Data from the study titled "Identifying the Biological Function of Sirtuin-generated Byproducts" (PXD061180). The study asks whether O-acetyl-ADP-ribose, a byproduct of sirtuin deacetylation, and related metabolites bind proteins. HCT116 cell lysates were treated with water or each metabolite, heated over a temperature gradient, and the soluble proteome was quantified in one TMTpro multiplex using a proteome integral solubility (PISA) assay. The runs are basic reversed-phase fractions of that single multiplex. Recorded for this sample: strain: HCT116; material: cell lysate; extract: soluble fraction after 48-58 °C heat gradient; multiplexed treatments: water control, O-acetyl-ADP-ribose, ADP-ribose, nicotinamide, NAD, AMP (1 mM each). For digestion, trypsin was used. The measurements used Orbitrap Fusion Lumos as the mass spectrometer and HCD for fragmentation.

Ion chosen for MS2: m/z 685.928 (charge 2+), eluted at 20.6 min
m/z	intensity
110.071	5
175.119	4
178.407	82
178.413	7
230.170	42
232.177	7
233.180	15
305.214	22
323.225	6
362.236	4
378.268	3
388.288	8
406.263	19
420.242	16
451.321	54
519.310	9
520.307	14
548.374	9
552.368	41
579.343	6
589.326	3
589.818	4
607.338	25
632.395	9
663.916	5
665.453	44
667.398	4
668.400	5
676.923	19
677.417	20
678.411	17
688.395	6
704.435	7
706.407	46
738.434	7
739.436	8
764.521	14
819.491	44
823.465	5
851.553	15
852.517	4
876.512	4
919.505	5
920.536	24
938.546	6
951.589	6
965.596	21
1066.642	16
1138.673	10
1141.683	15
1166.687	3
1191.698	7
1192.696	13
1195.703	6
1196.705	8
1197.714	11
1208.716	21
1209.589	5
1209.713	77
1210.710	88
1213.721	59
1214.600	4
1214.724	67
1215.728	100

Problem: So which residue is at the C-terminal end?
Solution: That is lysine (K).

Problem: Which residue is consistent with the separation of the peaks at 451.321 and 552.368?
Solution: It works out to 101.047, which fits threonine (T) (residue mass 101.048).

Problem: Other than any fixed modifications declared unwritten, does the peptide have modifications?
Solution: Yes, it is modified: a TMTpro tag on the N-terminus and a TMTpro tag on K7.

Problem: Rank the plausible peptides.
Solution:
#1 [TMTpro]-TNSVLTK[TMTpro] | 0.99

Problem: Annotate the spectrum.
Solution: {"y1": 451.321, "b4": 706.407, "b5": 819.491, "y3": 665.453, "y2": 552.368, "b3": 607.338, "b6": 920.536, "intact tag": 305.214, "y6": 965.596, "precursor-17^2+": 677.417, "precursor-18^2+": 676.923, "b1": 406.263, "a4": 678.411, "y5": 851.553, "b2": 520.307, "y4": 764.521, "a3": 579.343, "b4-18": 688.395, "a1": 378.268, "b3-18": 589.326}

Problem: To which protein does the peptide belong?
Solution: Nucleosome assembly protein 1-like 4 (NAP1L4, Q99733), residues 217 to 223.

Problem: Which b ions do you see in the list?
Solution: b1, b2, b3, b4, b5 and b6.